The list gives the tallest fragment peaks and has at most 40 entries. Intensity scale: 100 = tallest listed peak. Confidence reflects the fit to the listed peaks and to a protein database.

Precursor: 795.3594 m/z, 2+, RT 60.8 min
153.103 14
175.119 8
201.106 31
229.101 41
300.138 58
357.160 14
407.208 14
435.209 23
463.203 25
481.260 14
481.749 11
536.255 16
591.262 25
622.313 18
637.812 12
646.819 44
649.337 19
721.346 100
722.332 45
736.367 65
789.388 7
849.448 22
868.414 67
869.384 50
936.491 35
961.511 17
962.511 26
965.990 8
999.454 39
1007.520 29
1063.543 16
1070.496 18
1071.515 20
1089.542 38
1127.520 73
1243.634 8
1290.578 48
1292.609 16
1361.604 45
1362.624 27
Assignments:
  175.119 y1 +R
  721.346 y7
  868.414 y8 +F
  999.454 y9 +M
  1070.496 y10 +A
  1127.520 y11 +G
  1290.578 y12 +Y
  1361.604 y13 +A
  229.101 b2 +PM
  300.138 b3 +A
  463.203 b4 +Y
  591.262 b6 +GA
  201.106 a2
  435.209 a4
Candidate: PMAYGAMFPGFGGMR
Match probability: 0.99
Modifications: none; Theoretical neutral mass: 1588.6989 Da; Mass error: +3.4 ppm; Explained intensity: 50%; Bond coverage: 8 of 14; Protein: Ameloblastin (AMBN, Q9NP70); Residues: 272-286; Protein's organism: Homo sapiens; Measured neutral mass: 1588.704 Da; Order taken from the database: P1-M2, P9-M14
Another precursor seems to contribute: VPFFPQQSGTPGMASLSLETMR [z=3] - y3 407.208, y5 649.337, y6 736.367, y7 849.448, y9 1007.520, b10 1089.542

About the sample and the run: Sample from Homo sapiens. Dissociation method: HCD.